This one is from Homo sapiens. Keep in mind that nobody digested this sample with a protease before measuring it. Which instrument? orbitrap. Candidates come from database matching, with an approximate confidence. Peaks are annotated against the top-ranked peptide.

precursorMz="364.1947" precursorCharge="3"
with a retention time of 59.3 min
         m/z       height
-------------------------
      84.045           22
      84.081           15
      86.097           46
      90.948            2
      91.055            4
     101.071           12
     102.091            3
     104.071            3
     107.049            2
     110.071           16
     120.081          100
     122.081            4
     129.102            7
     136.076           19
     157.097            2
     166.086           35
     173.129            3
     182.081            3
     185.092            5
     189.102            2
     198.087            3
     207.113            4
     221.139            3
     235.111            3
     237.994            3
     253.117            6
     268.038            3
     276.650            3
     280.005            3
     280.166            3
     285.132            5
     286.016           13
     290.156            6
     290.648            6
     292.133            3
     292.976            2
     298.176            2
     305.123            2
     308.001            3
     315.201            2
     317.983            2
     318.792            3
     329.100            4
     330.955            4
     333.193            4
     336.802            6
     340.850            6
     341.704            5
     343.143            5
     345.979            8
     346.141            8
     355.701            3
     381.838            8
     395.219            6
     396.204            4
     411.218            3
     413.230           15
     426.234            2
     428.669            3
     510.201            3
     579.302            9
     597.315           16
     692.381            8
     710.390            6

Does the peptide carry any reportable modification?
None to report.

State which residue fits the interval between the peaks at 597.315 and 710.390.
Gap of 113.075 observed, consistent with residue mass 113.084 for leucine or isoleucine (L/I).

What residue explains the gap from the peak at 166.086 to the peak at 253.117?
With a residue mass of 87.032, serine (S) matches the gap of 87.031.

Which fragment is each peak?
120.081 immonium F, 86.097 immonium L/I, 166.086 y1, 84.045 immonium Q-NH3, 597.315 b5, 110.071 immonium H, 84.081 immonium K-NH3, 413.230 b3, 101.071 immonium Q, 579.302 b5-H2O, 692.381 b6-H2O, 395.219 b3-H2O, 253.117 y2, 290.156 b5-H2O 2+, 710.390 b6, 290.648 b5-NH3 2+, 185.092 internal PS, 285.132 internal FH, 396.204 b3-NH3, 355.701 b6 2+, 280.166 internal PSI-H2O, 235.111 y2-H2O, 411.218 b7-NH3 2+, 426.234 internal PSIQ, 157.097 internal PS-CO, 298.176 internal PSI

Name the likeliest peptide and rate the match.
1. KFHPSIQSF (0.99)

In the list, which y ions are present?
y1 and y2.

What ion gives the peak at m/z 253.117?
The ion y2 accounts for m/z 253.117: the last 2 residues (SF), charge 1+.